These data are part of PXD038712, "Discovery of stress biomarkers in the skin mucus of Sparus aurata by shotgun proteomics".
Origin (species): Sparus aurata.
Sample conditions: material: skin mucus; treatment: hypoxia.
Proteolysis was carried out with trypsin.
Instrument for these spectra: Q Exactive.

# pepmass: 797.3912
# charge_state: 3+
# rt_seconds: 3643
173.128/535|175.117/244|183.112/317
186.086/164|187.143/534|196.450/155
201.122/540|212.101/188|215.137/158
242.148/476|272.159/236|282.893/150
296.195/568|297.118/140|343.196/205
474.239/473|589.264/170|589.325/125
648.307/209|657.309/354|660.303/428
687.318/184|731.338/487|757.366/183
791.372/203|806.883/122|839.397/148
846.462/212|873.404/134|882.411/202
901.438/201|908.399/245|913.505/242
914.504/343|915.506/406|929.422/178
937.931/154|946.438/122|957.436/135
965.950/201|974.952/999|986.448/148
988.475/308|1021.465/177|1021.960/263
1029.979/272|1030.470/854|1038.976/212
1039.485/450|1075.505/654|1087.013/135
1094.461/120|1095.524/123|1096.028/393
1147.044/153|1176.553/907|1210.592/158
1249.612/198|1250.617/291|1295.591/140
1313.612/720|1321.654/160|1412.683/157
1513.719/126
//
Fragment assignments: 175.117 -> y1 +R; 474.239 -> y4 +NQG; 589.264 -> y5 +D; 660.303 -> y6 +A; 731.338 -> y7 +A; 901.438 -> y9 +GL; 988.475 -> y10 +S; 1075.505 -> y11 +S; 1176.553 -> y12 +T; 1313.612 -> y13 +H; 657.309 -> y13²⁺; 1412.683 -> y14 +V; 1513.719 -> y15 +T; 757.366 -> y15²⁺; 882.411 -> y17²⁺ +SY; 946.438 -> y18²⁺ +Q; 974.952 -> y19²⁺ +G; 1038.976 -> y20²⁺ +Q; 1095.524 -> y21²⁺ +I; 201.122 -> b2 +VT; 1295.591 -> y13-H2O; 648.307 -> y13-H2O²⁺; 873.404 -> y17-H2O²⁺; 937.931 -> y18-NH3²⁺; 965.950 -> y19-H2O²⁺; 1029.979 -> y20-H2O²⁺; 1030.470 -> y20-NH3²⁺; 1087.013 -> y21-NH3²⁺; 183.112 -> b2-H2O; 296.195 -> b3-H2O; 173.128 -> a2; 186.086 -> internal-QG; 187.143 -> internal-TI-CO; 215.137 -> internal-TI; 242.148 -> internal-IQ; 343.196 -> internal-TIQ; 1039.485 -> y20²⁺+i
Peptide call: VTIQGQSYTVHTSSGLAADNQGR, probability 99%
Modifications: none
Calculated monoisotopic mass: 2389.1622 Da
Protein: Poly [ADP-ribose] polymerase (parp14rs1, A0A671VZ19)
Location: 1552-1574
Residues whose order the peaks leave open: V1-T2, S7-Y8, G15-L16, N20-G22